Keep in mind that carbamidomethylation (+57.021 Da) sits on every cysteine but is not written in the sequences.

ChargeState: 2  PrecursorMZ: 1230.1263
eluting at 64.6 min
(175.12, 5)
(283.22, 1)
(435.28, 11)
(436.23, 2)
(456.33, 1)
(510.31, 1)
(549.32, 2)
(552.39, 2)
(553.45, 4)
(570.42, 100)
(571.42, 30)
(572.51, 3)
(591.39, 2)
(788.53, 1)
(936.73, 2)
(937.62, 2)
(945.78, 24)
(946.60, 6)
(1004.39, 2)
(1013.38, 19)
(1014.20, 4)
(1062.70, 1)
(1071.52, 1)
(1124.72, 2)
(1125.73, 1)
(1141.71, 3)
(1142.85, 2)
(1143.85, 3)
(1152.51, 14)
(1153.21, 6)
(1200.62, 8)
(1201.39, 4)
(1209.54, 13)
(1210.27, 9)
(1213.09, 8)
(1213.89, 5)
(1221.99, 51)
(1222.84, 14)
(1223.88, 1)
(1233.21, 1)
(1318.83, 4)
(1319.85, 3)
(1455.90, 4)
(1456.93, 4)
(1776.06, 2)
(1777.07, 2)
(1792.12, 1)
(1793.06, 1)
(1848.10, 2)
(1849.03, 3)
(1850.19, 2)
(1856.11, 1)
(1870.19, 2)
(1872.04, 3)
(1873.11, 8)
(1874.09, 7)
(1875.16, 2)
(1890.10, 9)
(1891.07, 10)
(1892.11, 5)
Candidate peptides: {"RYDRPVPQEPYIPYDPNALR": "90%"}
Molecular formula: C112H167N31O32
Theoretical neutral mass: 2458.2393 Da
Intensity explained: 59%
Backbone bonds with an ion: 6 of 19
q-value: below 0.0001
Protein match: Uncharacterized protein (TGME49_315510, A0A125YVR2)
Taxon: Toxoplasma gondii
Neutral mass: 2458.238 Da
Order taken from the database: Y2-D3, P5-E9, P10-D15, P16-L19
What each peak is: y1 175.12; y5 570.42; y11 1318.83; y17^2 1013.38; y19^2 1152.51; b3 435.28; b4 591.39; b9 1141.71; b15 1890.10; y5-NH3 553.45; b9-NH3 1124.72; b15-H2O 1872.04; b15-NH3 1873.11; y8 or b15^2 945.78; b3 isotope 436.23; y5 isotope 571.42; b9-NH3 isotope 1125.73; b9 isotope 1142.85; y11 isotope 1319.85; b15-NH3 isotope 1874.09; b15 isotope 1891.07

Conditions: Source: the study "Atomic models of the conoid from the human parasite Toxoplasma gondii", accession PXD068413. Organism(s): Toxoplasma gondii. Digestion protease: trypsin. The measurements were made on Orbitrap Eclipse. The fragment scans are low resolution (about ±0.5 m/z).